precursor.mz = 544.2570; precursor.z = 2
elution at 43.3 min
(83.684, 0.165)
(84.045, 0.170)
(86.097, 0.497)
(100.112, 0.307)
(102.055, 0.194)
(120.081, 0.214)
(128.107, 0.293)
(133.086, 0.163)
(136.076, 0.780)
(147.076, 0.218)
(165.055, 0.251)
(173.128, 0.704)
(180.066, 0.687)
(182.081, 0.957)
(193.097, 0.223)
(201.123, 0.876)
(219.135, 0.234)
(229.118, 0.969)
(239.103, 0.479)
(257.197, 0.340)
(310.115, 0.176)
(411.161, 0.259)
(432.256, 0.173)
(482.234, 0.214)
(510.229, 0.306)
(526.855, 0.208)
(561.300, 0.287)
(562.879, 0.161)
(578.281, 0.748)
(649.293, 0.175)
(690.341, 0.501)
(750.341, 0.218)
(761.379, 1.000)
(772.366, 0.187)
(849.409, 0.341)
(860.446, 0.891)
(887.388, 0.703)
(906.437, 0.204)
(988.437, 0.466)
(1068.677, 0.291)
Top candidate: VTDGHPLEGY
P(correct): 99%
PTMs: none
Chemical formula: C48H70N12O17
Theoretical neutral mass: 1086.4982 Da
Precursor mass error: +1.2 ppm
Cleavages seen: 6 of 9
Protein: Collagen alpha-1(VI) chain (COL6A1, P12109)
Species: Homo sapiens
Observed mass: 1086.499 Da
Order not fixed by the main ion series: G4-H5, P6-E8
Marked peaks:
y(1) 182.081
y(2) 239.103
y(5) 578.281
y(7) 772.366
y(8) 887.388
y(9) 988.437
b(2) 201.123
b(5) 510.229
b(8) 849.409
b(9) 906.437
a(2) 173.128
a(5) 482.234
int. DGH 310.115
int. TDGH 411.161
immonium E-H2O 84.045
immonium L/I 86.097
immonium E 102.055
immonium Y 136.076
Likely also present: VEVAEESGRL (2+), giving b(2) 229.118, y(4) 432.256, y(5) 561.300, y(6) 690.341, y(7) 761.379, y(8) 860.446

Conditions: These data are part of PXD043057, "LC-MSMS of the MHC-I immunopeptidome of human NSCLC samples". Sample origin: Homo sapiens. Conditions of this sample: material: lung tumor tissue; clinical group: non-small cell lung carcinoma; extract: MHC class I immunoprecipitation (W6/32), eluted peptides. No protease step here; the peptides were measured undigested. Instrument | orbitrap.